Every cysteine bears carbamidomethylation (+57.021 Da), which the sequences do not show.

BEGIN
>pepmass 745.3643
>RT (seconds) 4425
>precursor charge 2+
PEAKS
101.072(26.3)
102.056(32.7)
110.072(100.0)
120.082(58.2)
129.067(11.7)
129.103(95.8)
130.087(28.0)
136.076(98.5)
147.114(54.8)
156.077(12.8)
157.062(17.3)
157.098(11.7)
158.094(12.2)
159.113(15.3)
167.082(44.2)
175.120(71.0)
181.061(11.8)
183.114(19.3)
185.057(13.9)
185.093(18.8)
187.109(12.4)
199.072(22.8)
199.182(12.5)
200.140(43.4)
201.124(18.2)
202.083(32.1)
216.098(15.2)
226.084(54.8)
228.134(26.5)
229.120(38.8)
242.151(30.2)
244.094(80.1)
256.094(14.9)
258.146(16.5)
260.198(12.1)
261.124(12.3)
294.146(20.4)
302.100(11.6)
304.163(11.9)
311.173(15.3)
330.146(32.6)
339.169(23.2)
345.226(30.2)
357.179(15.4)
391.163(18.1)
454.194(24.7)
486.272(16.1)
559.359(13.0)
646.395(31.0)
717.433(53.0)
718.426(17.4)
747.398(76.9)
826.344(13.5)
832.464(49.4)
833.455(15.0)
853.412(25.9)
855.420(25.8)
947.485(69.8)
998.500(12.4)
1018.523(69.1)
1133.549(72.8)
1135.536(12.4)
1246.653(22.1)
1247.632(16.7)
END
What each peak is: {"175.120": "y1 +R", "345.226": "y3 +GI", "559.359": "y5 +TL", "646.395": "y6 +S", "717.433": "y7 +A", "832.464": "y8 +D", "947.485": "y9 +D", "1018.523": "y10 +A", "1133.549": "y11 +D", "244.094": "b2 +EN", "357.179": "b3 +L", "158.094": "y1-NH3", "226.084": "b2-H2O", "339.169": "b3-H2O", "454.194": "b4-H2O", "102.056": "a1", "216.098": "a2", "302.100": "DAD internal"}
Assignment: ENLDADDASTLGIR [confident]
Explained intensity: 36%
Bond coverage: 10 of 13
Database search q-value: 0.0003

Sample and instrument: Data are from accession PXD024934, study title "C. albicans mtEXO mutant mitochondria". The sample analysed here came from Candida albicans. Cleaved with trypsin. Peptides were fragmented with HCD and the spectra were recorded on LTQ Orbitrap Elite.